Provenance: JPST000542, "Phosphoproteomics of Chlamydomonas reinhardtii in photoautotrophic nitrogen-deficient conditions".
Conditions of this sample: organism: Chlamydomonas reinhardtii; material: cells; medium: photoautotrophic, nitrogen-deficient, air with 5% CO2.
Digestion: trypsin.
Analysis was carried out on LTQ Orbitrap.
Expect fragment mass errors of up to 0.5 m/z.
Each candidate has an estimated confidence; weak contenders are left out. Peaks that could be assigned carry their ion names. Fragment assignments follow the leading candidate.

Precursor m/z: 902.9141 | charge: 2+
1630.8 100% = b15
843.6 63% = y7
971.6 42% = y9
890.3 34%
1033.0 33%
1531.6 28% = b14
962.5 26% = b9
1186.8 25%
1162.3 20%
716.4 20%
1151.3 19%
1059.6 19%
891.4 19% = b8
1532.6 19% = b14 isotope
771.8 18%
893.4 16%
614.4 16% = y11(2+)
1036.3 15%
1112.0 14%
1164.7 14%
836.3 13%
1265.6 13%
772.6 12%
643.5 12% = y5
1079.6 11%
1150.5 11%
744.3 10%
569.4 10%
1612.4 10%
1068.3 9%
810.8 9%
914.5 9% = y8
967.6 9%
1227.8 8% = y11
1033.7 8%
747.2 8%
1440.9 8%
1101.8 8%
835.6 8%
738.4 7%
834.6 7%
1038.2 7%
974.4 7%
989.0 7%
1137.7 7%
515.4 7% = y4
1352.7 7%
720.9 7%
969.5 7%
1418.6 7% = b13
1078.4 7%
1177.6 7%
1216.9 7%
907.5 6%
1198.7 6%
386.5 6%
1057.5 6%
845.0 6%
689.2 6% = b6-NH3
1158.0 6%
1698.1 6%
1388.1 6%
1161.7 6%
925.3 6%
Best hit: (pyro)-QAS(ph)LDQQGAAEQQLVR
Match confidence: very strong, 99%
Lower-ranked matches: none found
Modified residues: cyclisation to pyroglutamate on the N-terminus and phosphorylation on S3; Chemical formula: C71H118N23O30P; Monoisotopic mass: 1803.8153 Da; Explained intensity: 40%; Precursor neutral mass: 1803.814 Da; Residues the ladder does not order: Q1-D5, A10-E11